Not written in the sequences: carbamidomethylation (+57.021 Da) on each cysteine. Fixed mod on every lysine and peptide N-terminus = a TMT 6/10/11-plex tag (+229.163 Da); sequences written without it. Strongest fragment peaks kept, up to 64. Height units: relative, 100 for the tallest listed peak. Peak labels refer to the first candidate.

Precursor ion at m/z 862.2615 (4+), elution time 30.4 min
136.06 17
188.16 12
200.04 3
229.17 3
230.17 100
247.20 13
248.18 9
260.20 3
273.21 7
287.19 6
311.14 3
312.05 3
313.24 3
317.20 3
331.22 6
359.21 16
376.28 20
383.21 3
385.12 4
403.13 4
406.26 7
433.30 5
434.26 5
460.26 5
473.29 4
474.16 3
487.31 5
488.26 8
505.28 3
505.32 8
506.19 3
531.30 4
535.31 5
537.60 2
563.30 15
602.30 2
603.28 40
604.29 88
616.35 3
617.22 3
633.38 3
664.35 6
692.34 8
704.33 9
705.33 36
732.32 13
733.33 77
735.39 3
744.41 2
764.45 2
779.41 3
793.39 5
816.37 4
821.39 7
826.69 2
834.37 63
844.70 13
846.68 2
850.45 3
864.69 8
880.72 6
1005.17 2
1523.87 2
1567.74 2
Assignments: nothing assigned
Match: not identified

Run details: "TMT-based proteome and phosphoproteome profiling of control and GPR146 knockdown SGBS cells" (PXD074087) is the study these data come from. Material from Homo sapiens was analysed. The study asks how the orphan receptor GPR146 shapes protein abundance and phosphorylation signalling in human SGBS preadipocytes. Control and GPR146 knockdown cells (three replicates each) were multiplexed with TMT6plex and analysed as total proteome input and as TiO2-enriched phosphopeptides, each fractionated by high-pH reversed phase. The sample: strain: SGBS; material: preadipocyte cells; extract: TiO2-enriched phosphopeptides; multiplexed conditions: control and GPR146 knockdown, 3 replicates each. Protein cleavage by trypsin. Mass spectrometer: Orbitrap Fusion Lumos. Fragmentation method: HCD.